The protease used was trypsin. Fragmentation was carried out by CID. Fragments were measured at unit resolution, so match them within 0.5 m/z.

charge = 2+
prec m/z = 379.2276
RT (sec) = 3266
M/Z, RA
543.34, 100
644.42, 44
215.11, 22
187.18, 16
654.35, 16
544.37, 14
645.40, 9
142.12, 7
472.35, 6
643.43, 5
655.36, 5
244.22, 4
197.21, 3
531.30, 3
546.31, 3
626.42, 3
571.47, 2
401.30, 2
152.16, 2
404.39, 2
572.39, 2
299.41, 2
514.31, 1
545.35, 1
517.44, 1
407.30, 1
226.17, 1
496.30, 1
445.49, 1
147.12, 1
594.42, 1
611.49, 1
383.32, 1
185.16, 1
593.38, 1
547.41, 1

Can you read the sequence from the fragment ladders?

With a charge of 2+, the precursor at m/z 379.2276 amounts to 756.441 Da as a neutral molecule.

y ladder, read from the C-terminal end, beginning with water plus a proton (19.018):
y2 244.22: +225.20 = a mass that would fit K/Q + P
y4 472.35: +228.13 = a mass that would fit D + L/I, or E + V, or M + P, or N + N
y5 543.34: +70.99 = A
y6 644.42: +101.08 = T
Intact peptide (MH+) less the final y ion: 113.03 = L/I

b ions, from the N-terminus, starting at a proton (1.007):
b2 215.11: +214.10 = a mass that would fit D + V, or L/I + T
b? 401.30: +186.19 = a mass that would fit W, or A + D, or E + G, or S + V
Last b ion to MH+ minus water: 338.14 = a gap that this step does not resolve

Between the cleavages of b 401.30 and y 472.35, by the precursor mass: 115.19 = D
Between the cleavages of b 401.30 and y 244.22, by the precursor mass: 112.94 = L/I

That gives LTADL<gap 225.20>; these steps do not settle the rest. Leu and Ile weigh the same, so both are written L.

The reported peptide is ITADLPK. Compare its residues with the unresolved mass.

225.20 = PK (calculated 225.148)
The peptide's calculated mass is 756.438 Da.

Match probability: 99%
Fragment assignments: 244.22 -> y2, 472.35 -> y4, 543.34 -> y5, 644.42 -> y6, 215.11 -> b2, 401.30 -> b4, 626.42 -> y6-H2O, 197.21 -> b2-H2O, 187.18 -> a2, 544.37 -> y5 iso1, 645.40 -> y6 iso1